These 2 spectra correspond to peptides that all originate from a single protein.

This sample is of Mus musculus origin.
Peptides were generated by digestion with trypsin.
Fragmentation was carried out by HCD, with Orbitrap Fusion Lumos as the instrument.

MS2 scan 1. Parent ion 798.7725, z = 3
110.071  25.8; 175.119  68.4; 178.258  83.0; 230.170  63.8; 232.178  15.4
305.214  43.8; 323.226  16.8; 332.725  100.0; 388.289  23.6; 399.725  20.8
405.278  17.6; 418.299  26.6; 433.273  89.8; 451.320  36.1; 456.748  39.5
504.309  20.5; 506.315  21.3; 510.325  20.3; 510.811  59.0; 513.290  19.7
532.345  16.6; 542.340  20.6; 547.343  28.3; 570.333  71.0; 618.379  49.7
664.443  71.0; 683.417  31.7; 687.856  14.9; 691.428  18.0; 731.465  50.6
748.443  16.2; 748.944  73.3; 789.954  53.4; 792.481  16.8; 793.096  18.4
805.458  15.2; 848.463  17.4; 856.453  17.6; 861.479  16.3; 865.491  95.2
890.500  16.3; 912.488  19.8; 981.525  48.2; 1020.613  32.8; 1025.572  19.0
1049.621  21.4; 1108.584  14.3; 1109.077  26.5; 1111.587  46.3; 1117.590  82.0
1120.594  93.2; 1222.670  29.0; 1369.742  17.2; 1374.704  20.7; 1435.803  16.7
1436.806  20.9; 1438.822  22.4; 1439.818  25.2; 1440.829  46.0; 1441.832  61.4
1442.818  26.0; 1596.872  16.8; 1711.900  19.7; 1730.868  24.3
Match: (+304.21)-QHIDNLFSDLQDGK(+304.21)R
Match confidence: firm, 99%
Assignments:
- y3²⁺, 332.73
- b1, 433.27
- b2, 570.33
- y3, 664.44
- y1, 175.12
- y6²⁺, 510.81
- y14²⁺, 981.53
- tag ion, 305.21
- b5²⁺, 456.75
- y6, 1020.61
- b3, 683.42
- y8, 1222.67
- immonium H, 110.07
- b12, 1730.87
- b4²⁺, 399.73
- b9, 1374.70
- a2, 542.34
- b5, 912.49
- y12, 1711.90
- b6²⁺, 513.29
- b6, 1025.57
- parent-NH3³⁺, 793.10
- y12²⁺, 856.45
- a1, 405.28
- y9, 1369.74
- y11, 1596.87
- y5-NH3, 890.50
- b9²⁺, 687.86

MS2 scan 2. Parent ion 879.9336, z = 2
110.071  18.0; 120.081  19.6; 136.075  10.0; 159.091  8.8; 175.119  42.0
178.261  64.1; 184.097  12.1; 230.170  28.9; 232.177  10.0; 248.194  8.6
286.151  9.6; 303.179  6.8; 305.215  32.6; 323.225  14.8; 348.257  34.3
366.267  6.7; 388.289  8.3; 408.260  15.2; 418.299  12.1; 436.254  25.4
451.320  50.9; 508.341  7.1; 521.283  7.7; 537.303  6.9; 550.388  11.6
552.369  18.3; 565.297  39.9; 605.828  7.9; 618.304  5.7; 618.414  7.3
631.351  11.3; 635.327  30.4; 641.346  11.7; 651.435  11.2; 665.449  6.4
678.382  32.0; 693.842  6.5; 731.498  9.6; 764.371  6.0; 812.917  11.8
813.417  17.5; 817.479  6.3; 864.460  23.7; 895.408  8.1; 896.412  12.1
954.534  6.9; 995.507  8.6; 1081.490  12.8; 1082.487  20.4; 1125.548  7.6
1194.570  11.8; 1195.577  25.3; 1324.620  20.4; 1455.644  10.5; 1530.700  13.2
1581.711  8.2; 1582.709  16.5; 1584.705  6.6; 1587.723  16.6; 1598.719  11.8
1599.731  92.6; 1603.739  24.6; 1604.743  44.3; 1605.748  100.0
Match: (+304.21)-MEIWMENFAQR
Match confidence: firm, 99%
Assignments:
- y1, 175.12
- b2, 565.30
- tag ion, 305.22
- b3, 678.38
- y5, 635.33
- b1, 436.25
- b4, 864.46
- immonium F, 120.08
- a1, 408.26
- y8, 1081.49
- y9, 1194.57
- y2-NH3, 286.15
- immonium W, 159.09
- b5, 995.51
- y7, 895.41
- y4, 521.28
- a2, 537.30
- y2, 303.18
- y6, 764.37
- y5-NH3, 618.30

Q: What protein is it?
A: Dystrophin (Dmd, P11531).